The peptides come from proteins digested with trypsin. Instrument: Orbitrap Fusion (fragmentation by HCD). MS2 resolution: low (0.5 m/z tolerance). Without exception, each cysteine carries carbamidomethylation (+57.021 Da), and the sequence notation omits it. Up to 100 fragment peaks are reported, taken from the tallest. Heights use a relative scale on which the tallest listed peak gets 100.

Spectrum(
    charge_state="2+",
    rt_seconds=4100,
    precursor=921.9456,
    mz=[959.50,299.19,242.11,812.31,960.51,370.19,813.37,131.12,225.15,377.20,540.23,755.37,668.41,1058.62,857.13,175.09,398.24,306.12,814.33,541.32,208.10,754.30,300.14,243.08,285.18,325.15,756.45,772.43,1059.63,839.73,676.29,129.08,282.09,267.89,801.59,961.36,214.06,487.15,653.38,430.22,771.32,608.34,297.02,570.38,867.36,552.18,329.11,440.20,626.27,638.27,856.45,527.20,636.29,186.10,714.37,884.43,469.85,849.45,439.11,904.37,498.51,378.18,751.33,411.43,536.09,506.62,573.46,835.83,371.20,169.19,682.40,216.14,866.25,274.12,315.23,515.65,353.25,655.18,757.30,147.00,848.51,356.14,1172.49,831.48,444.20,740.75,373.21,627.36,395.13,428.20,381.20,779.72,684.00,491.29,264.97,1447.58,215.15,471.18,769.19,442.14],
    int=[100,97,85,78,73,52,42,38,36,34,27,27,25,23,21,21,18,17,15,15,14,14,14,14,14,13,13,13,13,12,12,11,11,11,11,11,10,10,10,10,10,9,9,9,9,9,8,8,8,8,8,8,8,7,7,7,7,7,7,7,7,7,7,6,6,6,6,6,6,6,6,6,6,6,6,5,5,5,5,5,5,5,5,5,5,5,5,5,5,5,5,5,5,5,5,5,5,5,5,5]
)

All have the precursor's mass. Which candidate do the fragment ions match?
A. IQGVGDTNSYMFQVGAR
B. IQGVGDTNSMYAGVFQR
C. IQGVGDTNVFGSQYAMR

Option C: IQGVGDTNVFGSQYAMR. Matching the b and y ions to the spectrum gives 9 for A, 9 for B and 17 for C.

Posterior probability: 99%
Explained peaks:
m/z 959.50: y8
m/z 299.19: b3
m/z 242.11: b2
m/z 812.31: y7
m/z 960.51: y8 13C
m/z 370.19: a4
m/z 813.37: y7 13C
m/z 225.15: b2-17
m/z 377.20: y3
m/z 540.23: y4
m/z 755.37: y6
m/z 668.41: y5
m/z 1058.62: y9
m/z 175.09: y1
m/z 398.24: b4
m/z 306.12: y2
m/z 756.45: y6 13C
m/z 1059.63: y9 13C
m/z 282.09: b3-17
m/z 801.59: y15(2+)
m/z 214.06: a2
m/z 653.38: b7-18
m/z 570.38: b6
m/z 867.36: b9-17
m/z 552.18: b6-18
m/z 884.43: b9
m/z 378.18: y3 13C
m/z 1172.49: y10
m/z 381.20: b4-17